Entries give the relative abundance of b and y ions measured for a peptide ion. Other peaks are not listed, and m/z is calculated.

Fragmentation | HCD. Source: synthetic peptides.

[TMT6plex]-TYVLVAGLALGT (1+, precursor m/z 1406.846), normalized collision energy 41
1046.645 : 0.02 (b8);
933.561 : 0.12 (b7);
876.539 : 0.10 (b6);
805.502 : 0.26 (b5);
706.434 : 0.70 (b4);
593.350 : 1.00 (b3);
494.281 : 0.98 (b2);
331.218 : 0.48 (b1)

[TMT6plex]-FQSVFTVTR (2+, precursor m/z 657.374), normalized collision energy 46
939.514 : 0.08 (b6);
937.510 : 0.08 (y8);
838.466 : 0.35 (b5);
809.452 : 0.11 (y7);
722.420 : 0.07 (y6);
691.398 : 0.71 (b4);
623.351 : 0.10 (y5);
592.329 : 1.00 (b3);
505.297 : 0.56 (b2);
476.283 : 0.11 (y4);
377.239 : 0.44 (b1);
375.235 : 0.10 (y3);
276.167 : 0.16 (y2);
175.119 : 0.91 (y1)

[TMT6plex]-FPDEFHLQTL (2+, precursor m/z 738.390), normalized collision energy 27
1115.572 : 0.10 (b7);
1099.542 : 0.03 (y9);
1002.488 : 0.12 (y8);
887.462 : 0.02 (y7);
865.429 : 0.13 (b5);
758.420 : 0.03 (y6);
718.361 : 0.09 (b4);
672.843 : 0.41 (b9^2);
622.319 : 1.00 (b8^2);
611.351 : 0.05 (y5);
589.318 : 0.08 (b3);
558.290 : 0.36 (b7^2);
501.748 : 0.54 (y8^2);
474.292 : 0.03 (y4);
377.239 : 0.09 (b1);
361.208 : 0.09 (y3);
233.150 : 0.02 (y2);
132.102 : 0.02 (y1)

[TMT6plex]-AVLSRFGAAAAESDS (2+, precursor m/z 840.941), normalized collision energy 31
1380.675 : 0.04 (y14);
1373.774 : 0.01 (b12);
1281.607 : 0.04 (y13);
1173.694 : 0.02 (b10);
1168.523 : 0.03 (y12);
1102.657 : 0.02 (b9);
1031.620 : 0.01 (b8);
788.420 : 1.00 (b14^2);
756.493 : 0.03 (b5);
730.907 : 0.16 (b13^2);
687.391 : 0.40 (b12^2);
622.869 : 0.11 (b11^2);
600.392 : 0.01 (b4);
587.351 : 0.08 (b10^2);
579.226 : 0.01 (y6);
551.832 : 0.04 (b9^2);
516.314 : 0.02 (b8^2);
513.360 : 0.05 (b3);
508.189 : 0.02 (y5);
480.795 : 0.01 (b7^2);
437.151 : 0.02 (y4);
400.276 : 0.09 (b2);
308.109 : 0.03 (y3);
301.207 : 0.11 (b1);
221.077 : 0.02 (y2)

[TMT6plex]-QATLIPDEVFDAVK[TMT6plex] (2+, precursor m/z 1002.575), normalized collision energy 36
1646.920 : 0.04 (y13);
1628.873 : 0.03 (b13);
1575.883 : 0.04 (y12);
1474.835 : 0.03 (y11);
1458.768 : 0.05 (b11);
1361.751 : 0.08 (y10);
1343.741 : 0.01 (b10);
1248.667 : 0.63 (y9);
1196.672 : 0.02 (b9);
1151.615 : 0.03 (y8);
1097.604 : 0.04 (b8);
1036.588 : 0.11 (y7);
968.561 : 0.07 (b7);
907.545 : 0.07 (y6);
808.477 : 0.13 (y5);
756.482 : 0.87 (b5);
661.408 : 0.12 (y4);
643.398 : 1.00 (b4);
546.381 : 0.60 (y3);
530.314 : 0.61 (b3);
475.344 : 0.17 (y2);
429.266 : 0.26 (b2);
376.276 : 0.50 (y1);
358.229 : 0.36 (b1)

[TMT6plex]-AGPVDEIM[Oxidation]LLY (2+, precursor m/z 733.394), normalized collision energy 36
1171.623 : 0.03 (b9);
1058.539 : 0.18 (b8);
911.504 : 0.34 (b7);
798.419 : 1.00 (b6);
797.411 : 0.02 (y6);
669.377 : 0.32 (b5);
554.350 : 0.23 (b4);
358.229 : 0.03 (b2);
301.207 : 0.02 (b1);
295.165 : 0.03 (y2);
182.081 : 0.02 (y1)

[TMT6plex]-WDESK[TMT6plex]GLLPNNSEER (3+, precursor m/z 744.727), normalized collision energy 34
1387.799 : 0.03 (b8);
1274.714 : 0.02 (b7);
1128.564 : 0.07 (y10);
1104.609 : 0.01 (b5);
1071.543 : 0.03 (y9);
1029.531 : 0.17 (b14^2);
965.010 : 0.15 (b13^2);
958.459 : 0.12 (y8);
908.966 : 0.14 (y14^2);
900.488 : 0.07 (b12^2);
856.972 : 0.08 (b11^2);
851.452 : 0.29 (y13^2);
845.375 : 0.53 (y7);
799.951 : 0.09 (b10^2);
786.931 : 0.18 (y12^2);
748.322 : 0.06 (y6);
747.351 : 0.05 (b4);
743.415 : 0.07 (y11^2);
742.929 : 0.01 (b9^2);
694.403 : 1.00 (b8^2);
660.319 : 0.14 (b3);
637.861 : 0.74 (b7^2);
634.279 : 0.05 (y5);
581.319 : 0.19 (b6^2);
552.808 : 0.15 (b5^2);
531.276 : 0.41 (b2);
520.236 : 0.06 (y4);
433.204 : 0.03 (y3);
423.191 : 0.06 (y7^2);
416.250 : 0.15 (b1);
304.162 : 0.59 (y2);
175.119 : 0.51 (y1)

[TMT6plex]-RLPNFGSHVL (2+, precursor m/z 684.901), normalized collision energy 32
1138.632 : 0.04 (b8);
1001.573 : 0.10 (b7);
914.541 : 0.02 (b6);
870.447 : 0.03 (y8);
857.519 : 0.01 (b5);
710.451 : 0.02 (b4);
619.354 : 0.50 (b9^2);
569.820 : 1.00 (b8^2);
512.283 : 0.01 (y5);
501.290 : 0.06 (b7^2);
499.355 : 0.03 (b2);
455.261 : 0.01 (y4);
386.271 : 0.04 (b1);
368.229 : 0.05 (y3);
231.170 : 0.02 (y2)

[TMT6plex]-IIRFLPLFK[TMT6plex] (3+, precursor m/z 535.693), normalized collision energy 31
1229.797 : 0.03 (b8);
1082.729 : 0.05 (b7);
993.633 : 0.09 (y6);
872.592 : 0.10 (b5);
846.565 : 0.09 (y5);
733.481 : 1.00 (y4);
636.428 : 0.24 (y3);
631.913 : 0.15 (y8^2);
615.402 : 0.13 (b8^2);
575.371 : 0.03 (y7^2);
541.868 : 0.21 (b7^2);
523.344 : 0.65 (y2);
485.326 : 0.11 (b6^2);
456.338 : 0.05 (b2);
436.800 : 0.40 (b5^2);
380.258 : 0.17 (b4^2);
376.276 : 0.26 (y1);
367.244 : 0.49 (y4^2);
343.254 : 0.09 (b1);
306.723 : 0.34 (b3^2);
262.176 : 0.02 (y2^2)

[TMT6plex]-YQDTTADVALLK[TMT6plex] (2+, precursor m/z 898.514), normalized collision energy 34
1420.752 : 0.06 (b11);
1403.794 : 0.04 (y11);
1307.668 : 0.15 (b10);
1275.736 : 0.05 (y10);
1194.584 : 0.40 (b9);
1160.709 : 0.11 (y9);
1123.547 : 0.32 (b8);
1059.661 : 0.05 (y8);
1024.479 : 1.00 (b7);
958.613 : 0.08 (y7);
909.452 : 0.12 (b6);
887.576 : 0.11 (y6);
838.414 : 0.18 (b5);
772.549 : 0.28 (y5);
737.367 : 0.20 (b4);
673.481 : 0.28 (y4);
636.319 : 0.88 (b3);
602.444 : 0.27 (y3);
521.292 : 0.26 (b2);
489.360 : 0.45 (y2);
393.234 : 0.44 (b1);
376.276 : 0.71 (y1)

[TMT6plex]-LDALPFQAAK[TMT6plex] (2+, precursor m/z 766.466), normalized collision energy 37
1189.678 : 0.09 (y9);
1156.656 : 0.05 (b9);
1085.619 : 0.07 (b8);
1074.651 : 0.14 (y8);
1014.582 : 0.09 (b7);
1003.614 : 0.10 (y7);
890.530 : 1.00 (y6);
886.524 : 0.07 (b6);
793.477 : 0.09 (y5);
739.455 : 0.04 (b5);
646.409 : 0.14 (y4);
642.402 : 0.74 (b4);
529.318 : 0.78 (b3);
518.350 : 0.24 (y3);
458.281 : 0.73 (b2);
447.313 : 0.22 (y2);
445.768 : 0.02 (y6^2);
376.276 : 0.28 (y1);
343.254 : 0.15 (b1)

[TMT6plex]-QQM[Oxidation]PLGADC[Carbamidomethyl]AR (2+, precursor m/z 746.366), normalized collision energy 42
859.409 : 0.27 (y8);
762.356 : 0.03 (y7);
649.272 : 0.10 (y6);
633.323 : 0.07 (b3);
592.251 : 0.02 (y5);
521.214 : 0.06 (y4);
486.287 : 0.55 (b2);
430.208 : 0.01 (y8^2);
406.187 : 1.00 (y3);
358.229 : 0.74 (b1);
246.156 : 0.10 (y2);
175.119 : 0.45 (y1)

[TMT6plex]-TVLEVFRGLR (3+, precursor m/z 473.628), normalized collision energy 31
771.481 : 0.12 (b5);
672.413 : 0.62 (b4);
622.882 : 0.19 (b9^2);
566.340 : 0.08 (b8^2);
544.832 : 0.08 (y9^2);
543.370 : 0.31 (b3);
537.829 : 0.08 (b7^2);
495.298 : 0.04 (y8^2);
430.286 : 0.35 (b2);
374.235 : 1.00 (y6^2);
345.224 : 0.19 (y3);
331.218 : 0.08 (b1);
175.119 : 0.35 (y1)